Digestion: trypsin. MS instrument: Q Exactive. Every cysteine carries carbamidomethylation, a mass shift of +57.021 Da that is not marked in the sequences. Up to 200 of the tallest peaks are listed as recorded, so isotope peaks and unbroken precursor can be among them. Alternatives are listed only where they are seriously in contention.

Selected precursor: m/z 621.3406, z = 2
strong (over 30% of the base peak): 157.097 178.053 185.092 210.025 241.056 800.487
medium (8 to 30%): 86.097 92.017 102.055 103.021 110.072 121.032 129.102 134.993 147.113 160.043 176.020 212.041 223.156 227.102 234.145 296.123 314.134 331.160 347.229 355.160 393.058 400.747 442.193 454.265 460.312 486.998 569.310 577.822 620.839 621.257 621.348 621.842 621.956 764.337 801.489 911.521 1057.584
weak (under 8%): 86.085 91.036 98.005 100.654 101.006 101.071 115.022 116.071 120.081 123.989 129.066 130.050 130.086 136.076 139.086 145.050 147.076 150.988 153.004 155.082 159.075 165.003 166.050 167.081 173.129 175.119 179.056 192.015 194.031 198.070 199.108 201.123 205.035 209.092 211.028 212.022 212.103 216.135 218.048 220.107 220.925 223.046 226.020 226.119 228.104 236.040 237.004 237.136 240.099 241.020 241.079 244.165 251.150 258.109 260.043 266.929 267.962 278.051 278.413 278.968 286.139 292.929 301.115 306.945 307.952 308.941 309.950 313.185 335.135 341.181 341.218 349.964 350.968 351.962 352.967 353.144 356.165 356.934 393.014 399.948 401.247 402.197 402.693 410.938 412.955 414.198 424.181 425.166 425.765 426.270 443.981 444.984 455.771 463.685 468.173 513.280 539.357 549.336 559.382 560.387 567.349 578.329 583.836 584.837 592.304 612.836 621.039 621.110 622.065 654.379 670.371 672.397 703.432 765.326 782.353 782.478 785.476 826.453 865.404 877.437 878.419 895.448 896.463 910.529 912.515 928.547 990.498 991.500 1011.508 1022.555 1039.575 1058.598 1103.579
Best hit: SPEQPGSVILSK
Conf.: firm, 99%
Modifications: none
Chemical formula: C54H92N14O19
Calculated monoisotopic mass: 1240.6663 Da
Backbone bonds with an ion: 10 of 11
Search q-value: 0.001
Neutral mass: 1240.667 Da
Residues the ladder does not order: G6-S7
Assignments: 800.487 is y8, 185.092 is b2, 157.097 is a2, 314.134 is b3, 442.193 is b4, 801.489 is y8 M+1, 129.102 is y1-H2O, 234.145 is y2, 86.097 is immonium L/I, 296.123 is b3-H2O, 355.160 is PEQ internal, 102.055 is immonium E, 147.113 is y1, 577.822 is y11²⁺, 911.521 is y9-NH3, 347.229 is y3, 400.747 is y8²⁺, 454.265 is PGSVI internal, 460.312 is y4, 569.310 is y11-NH3²⁺, 1057.584 is y10, 928.547 is y9, 341.181 is PGSV internal, 703.432 is y7, 578.329 is y11²⁺ M+1, 101.071 is immonium Q, 567.349 is PGSVIL internal, 130.086 is y1-NH3, 455.771 is y9-H2O²⁺, 414.198 is a4, 895.448 is b9, 424.181 is b4-H2O, 216.135 is y2-H2O, 167.081 is b2-H2O, 559.382 is y5, 401.247 is y8²⁺ M+1, 878.419 is b9-NH3, 1039.575 is y10-H2O, 286.139 is a3, 356.165 is PEQ internal M+1, 877.437 is b9-H2O, 782.478 is y8-H2O, 910.529 is y9-H2O, 425.166 is b4-NH3, 560.387 is y5 M+1